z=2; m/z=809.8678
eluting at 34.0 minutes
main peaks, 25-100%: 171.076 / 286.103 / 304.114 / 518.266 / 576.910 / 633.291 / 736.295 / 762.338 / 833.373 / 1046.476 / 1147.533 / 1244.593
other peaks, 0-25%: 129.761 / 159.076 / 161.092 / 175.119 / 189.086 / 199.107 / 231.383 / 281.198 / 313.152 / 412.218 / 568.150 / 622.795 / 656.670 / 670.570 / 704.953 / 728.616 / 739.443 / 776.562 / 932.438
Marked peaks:
ion	m/z
int(SA)	159.076
a2	161.092
b2-18	171.076
y1	175.119
b2	189.086
int(PT)	199.107
b3-18	286.103
b3	304.114
int(PTN)	313.152
int(PTNV)	412.218
y6	518.266
y13^2	622.795
y7	633.291
y8	762.338
y9	833.373
y10	932.438
y11	1046.476
y12	1147.533
y13	1244.593
Peptide call: STDAPTNVAEDAGGSAR [0.99]
Modifications: none
Elemental formula: C63H103N21O29
Share of listed intensity explained: 77%
Backbone bonds with an ion: 11 of 16
Source protein: ubiquitinyl hydrolase 1 (PTSG_12872, F2UMB7)
Taxon: Salpingoeca rosetta
Neutral mass: 1617.721 Da

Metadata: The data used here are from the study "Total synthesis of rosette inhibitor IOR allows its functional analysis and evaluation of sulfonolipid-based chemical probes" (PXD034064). Digestion was done with trypsin.